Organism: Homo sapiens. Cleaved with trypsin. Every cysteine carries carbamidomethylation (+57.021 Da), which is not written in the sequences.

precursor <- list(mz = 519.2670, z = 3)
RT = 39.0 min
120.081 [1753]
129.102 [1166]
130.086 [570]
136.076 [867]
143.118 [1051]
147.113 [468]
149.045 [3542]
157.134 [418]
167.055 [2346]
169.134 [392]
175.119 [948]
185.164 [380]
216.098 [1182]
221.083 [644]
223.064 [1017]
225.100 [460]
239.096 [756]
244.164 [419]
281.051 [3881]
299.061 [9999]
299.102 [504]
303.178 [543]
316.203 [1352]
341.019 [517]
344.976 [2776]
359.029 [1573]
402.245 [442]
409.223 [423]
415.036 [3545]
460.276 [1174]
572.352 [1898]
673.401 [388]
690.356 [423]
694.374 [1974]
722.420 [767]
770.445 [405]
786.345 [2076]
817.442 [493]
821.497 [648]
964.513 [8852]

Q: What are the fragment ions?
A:
  175.12 y1 +R
  303.18 y2 +Q
  402.25 y3 +V
  572.35 y5 +GL
  673.40 y6 +T
  770.45 y7 +P
  409.22 b4
  786.35 b7 +DFD
  157.13 a2
  244.16 a3
  120.08 immonium F

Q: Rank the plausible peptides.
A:
- IASHDFDPTGLVQR, 99%

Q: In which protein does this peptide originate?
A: Isoform 2 of Rho guanine nucleotide exchange factor 12 (ARHGEF12, Q9NZN5-2), residues 39 to 52.

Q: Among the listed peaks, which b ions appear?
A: b4 and b7.

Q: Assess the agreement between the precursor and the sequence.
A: The m/z should be 519.2670 in theory, so the error is +0.1 ppm.